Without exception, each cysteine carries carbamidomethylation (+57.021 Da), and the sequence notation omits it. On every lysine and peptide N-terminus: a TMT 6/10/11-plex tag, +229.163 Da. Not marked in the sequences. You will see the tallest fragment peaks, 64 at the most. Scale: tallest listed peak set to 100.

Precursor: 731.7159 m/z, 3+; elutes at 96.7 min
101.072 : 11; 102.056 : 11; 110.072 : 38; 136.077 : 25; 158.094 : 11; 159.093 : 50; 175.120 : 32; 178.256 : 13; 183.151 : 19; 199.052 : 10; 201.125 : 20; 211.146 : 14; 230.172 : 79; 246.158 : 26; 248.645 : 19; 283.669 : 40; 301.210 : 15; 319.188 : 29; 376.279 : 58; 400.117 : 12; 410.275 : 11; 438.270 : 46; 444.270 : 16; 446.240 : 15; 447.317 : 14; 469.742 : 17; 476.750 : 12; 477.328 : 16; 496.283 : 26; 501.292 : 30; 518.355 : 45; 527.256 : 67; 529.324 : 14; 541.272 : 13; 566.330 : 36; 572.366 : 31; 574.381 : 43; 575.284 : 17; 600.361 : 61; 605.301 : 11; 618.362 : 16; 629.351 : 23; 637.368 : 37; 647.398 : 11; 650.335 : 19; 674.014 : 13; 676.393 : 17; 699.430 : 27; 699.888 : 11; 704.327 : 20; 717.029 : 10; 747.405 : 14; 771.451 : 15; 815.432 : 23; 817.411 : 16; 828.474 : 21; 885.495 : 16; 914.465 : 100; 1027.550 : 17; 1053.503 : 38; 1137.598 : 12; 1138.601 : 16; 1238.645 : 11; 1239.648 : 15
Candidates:
1. AHQAWDDILPLEEAEAR: 99%
Molecular formula: C94[13C]4H150N25[15N]O31; Matched intensity: 53%; Cleavages seen: 14 of 16; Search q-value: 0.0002; Protein: Phosphoglucomutase (Dhaf_2815, B8FXC0); Protein positions: 177-193; Stretches of unproven order: W5-D6, A14-E15
Fragment annotation:
101.072 : 11 imm Q; 102.056 : 11 imm E; 110.072 : 38 imm H; 136.077 : 25 ?; 158.094 : 11 y1-NH3; 159.093 : 50 imm W; 175.120 : 32 y1; 178.256 : 13 ?; 183.151 : 19 int(LP-CO); 199.052 : 10 ?; 201.125 : 20 ?; 211.146 : 14 int(LP); 230.172 : 79 cleaved tag; 246.158 : 26 y2; 248.645 : 19 ?; 283.669 : 40 b3(2+); 301.210 : 15 b1; 319.188 : 29 b4(2+); 376.279 : 58 ?; 400.117 : 12 ?; 410.275 : 11 a2; 438.270 : 46 b2; 444.270 : 16 ?; 446.240 : 15 y4; 447.317 : 14 ?; 469.742 : 17 b6(2+); 476.750 : 12 ?; 477.328 : 16 ?; 496.283 : 26 ?; 501.292 : 30 ?; 518.355 : 45 ?; 527.256 : 67 b7(2+); 529.324 : 14 ?; 541.272 : 13 ?; 566.330 : 36 b3; 572.366 : 31 ?; 574.381 : 43 ?; 575.284 : 17 y5; 600.361 : 61 ?; 605.301 : 11 ?; 618.362 : 16 ?; 629.351 : 23 ?; 637.368 : 37 b4; 647.398 : 11 ?; 650.335 : 19 ?; 674.014 : 13 ?; 676.393 : 17 ?; 699.430 : 27 ?; 699.888 : 11 ?; 704.327 : 20 y6; 717.029 : 10 ?; 747.405 : 14 ?; 771.451 : 15 ?; 815.432 : 23 ?; 817.411 : 16 y7; 828.474 : 21 ?; 885.495 : 16 ?; 914.465 : 100 y8; 1027.550 : 17 y9; 1053.503 : 38 b7; 1137.598 : 12 ?; 1138.601 : 16 ?; 1238.645 : 11 y11-NH3; 1239.648 : 15 y11-NH3 isotope

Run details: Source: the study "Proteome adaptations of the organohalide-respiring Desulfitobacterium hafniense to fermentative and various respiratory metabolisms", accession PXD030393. Species sampled: Desulfitobacterium hafniense DCB-2. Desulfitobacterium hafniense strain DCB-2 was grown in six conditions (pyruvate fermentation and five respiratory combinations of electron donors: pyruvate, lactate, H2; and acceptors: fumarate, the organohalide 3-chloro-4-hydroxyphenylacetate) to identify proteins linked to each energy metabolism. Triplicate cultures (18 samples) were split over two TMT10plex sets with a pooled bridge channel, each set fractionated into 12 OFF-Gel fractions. Conditions of this sample: strain: DCB-2; material: cells; extract: OFF-Gel peptide fraction; fraction: 01. Proteolytic enzyme: trypsin. Precursors were fragmented using HCD; instrument: Orbitrap Fusion Lumos.